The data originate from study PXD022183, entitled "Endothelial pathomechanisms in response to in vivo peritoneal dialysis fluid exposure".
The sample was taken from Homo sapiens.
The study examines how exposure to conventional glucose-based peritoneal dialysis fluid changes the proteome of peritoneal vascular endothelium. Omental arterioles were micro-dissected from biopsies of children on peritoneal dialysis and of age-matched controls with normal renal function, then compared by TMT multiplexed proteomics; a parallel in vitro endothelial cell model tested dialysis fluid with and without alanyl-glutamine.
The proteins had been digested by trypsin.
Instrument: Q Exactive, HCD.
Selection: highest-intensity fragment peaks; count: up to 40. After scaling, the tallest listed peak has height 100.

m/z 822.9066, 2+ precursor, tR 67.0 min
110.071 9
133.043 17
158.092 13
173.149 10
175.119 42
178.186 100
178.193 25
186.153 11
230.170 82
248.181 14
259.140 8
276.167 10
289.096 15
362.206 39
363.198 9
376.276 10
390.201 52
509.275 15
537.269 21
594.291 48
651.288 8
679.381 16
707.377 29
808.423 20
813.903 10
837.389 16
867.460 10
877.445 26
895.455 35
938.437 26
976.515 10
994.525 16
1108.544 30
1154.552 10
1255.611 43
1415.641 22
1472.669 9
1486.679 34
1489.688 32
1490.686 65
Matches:
1. [TMT6plex]-C[Carbamidomethyl]FGITSVC[Carbamidomethyl]QSTR: 99%
PTMs: a TMT 6/10/11-plex tag on the N-terminus, carbamidomethylation on C1 and carbamidomethylation on C8
Chemical formula: C65[13C]4H114N19[15N]O22S2
Monoisotopic mass: 1643.7963 Da
Bond coverage: 11 of 11
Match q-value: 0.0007
Protein match: Basement membrane-specific heparan sulfate proteoglycan core protein (HSPG2, P98160)
Species: Homo sapiens
Peptide ends: one end was not made by the enzyme
Stretches of unproven order: none
Peak identities: 230.170 tag ion; 390.201 b1; 594.291 b3; 1255.611 y11; 175.119 y1; 362.206 a1; 895.455 b6; 1108.544 y10; 707.377 b4; 938.437 y8; 877.445 b6-H2O; 537.269 b2; 808.423 b5; 133.043 imm C(cam); 679.381 a4; 837.389 y7; 994.525 b7; 289.096 int(C[Carbamidomethyl]Q); 509.275 a2; 158.092 y1-NH3; 976.515 b7-H2O; 1154.552 b8; 276.167 y2; 813.903 prec-H2O²⁺; 867.460 a6; 363.198 y3; 651.288 y5; 259.140 y2-NH3